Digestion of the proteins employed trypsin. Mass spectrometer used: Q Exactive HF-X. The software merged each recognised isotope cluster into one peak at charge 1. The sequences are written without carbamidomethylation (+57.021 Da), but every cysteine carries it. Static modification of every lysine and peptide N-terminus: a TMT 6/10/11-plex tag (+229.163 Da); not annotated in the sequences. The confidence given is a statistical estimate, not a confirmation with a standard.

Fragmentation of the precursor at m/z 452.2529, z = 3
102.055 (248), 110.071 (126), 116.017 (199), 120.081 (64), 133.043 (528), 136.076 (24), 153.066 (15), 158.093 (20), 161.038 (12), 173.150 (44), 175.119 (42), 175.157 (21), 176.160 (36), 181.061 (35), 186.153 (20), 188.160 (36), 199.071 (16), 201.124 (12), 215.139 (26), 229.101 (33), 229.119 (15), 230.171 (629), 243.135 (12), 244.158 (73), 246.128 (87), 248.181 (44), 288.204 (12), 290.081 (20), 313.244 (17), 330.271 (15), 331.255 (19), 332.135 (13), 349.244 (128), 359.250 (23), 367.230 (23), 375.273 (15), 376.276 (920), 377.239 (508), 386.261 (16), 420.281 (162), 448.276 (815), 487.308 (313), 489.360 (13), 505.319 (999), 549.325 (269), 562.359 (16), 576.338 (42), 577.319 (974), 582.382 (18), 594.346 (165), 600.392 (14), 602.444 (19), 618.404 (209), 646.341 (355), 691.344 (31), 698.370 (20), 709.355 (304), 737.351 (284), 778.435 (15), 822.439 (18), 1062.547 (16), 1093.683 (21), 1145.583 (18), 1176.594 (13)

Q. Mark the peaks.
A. imm. E = 102.055 | imm. F = 120.081 | imm. C(cam) = 133.043 | internal-LE-28 = 215.139 | cleaved tag = 230.171 | internal-LE = 243.135 | y2-18^2 = 244.158 | internal-EC = 290.081 | a1 = 349.244 | y1-17 = 359.250 | y1 = 376.276 | b1 = 377.239 | a2 = 420.281 | b2 = 448.276 | y2-18 = 487.308 | y2 = 505.319 | a3 = 549.325 | b3 = 577.319 | y3-18 = 600.392 | y3 = 618.404 | a4 = 709.355 | b4 = 737.351 | y4 = 778.435

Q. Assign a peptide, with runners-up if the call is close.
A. FAECLEK
Reliability: near certain